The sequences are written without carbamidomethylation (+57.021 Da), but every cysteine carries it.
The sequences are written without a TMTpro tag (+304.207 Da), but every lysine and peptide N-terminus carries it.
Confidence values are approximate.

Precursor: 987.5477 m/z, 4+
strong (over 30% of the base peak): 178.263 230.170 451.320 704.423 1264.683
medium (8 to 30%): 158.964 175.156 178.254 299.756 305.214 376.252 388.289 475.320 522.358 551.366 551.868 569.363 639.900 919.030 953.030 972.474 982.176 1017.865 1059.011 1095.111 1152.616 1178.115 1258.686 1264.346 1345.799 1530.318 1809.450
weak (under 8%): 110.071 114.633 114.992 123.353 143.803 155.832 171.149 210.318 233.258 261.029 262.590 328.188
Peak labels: 451.320 y1 | 522.358 y2 | 551.366 y4++ | 1345.799 y6 | 376.252 b1 | 475.320 b2 | 639.900 b6++ | 704.423 b7++ | 953.030 b11-H2O++ | 110.071 H immonium | 305.214 cleaved tag | 551.868 y4++ iso1
Match: AVEEKIEWLESHQDADIEDFKAK (90%)
Calculated monoisotopic mass: 3946.1470 Da; Mass error: +3.7 ppm; Matched intensity: 30%; Bond coverage: 8 of 22; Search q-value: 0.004; Protein match: Endoplasmic reticulum chaperone BiP (Hspa5, P20029); Location: 598-620; Organism: Mus musculus; Precursor neutral mass: 3946.162 Da; Order taken from the database: E3-I6, W8-I17, E18-D19, F20-K21

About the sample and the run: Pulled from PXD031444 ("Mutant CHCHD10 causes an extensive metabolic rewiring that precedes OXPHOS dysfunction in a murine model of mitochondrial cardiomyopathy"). The material is from Mus musculus. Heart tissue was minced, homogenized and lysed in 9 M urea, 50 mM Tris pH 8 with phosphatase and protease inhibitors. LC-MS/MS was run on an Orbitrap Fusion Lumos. For digestion, trypsin was used. Precursors were fragmented using HCD; instrument: Orbitrap Fusion Lumos.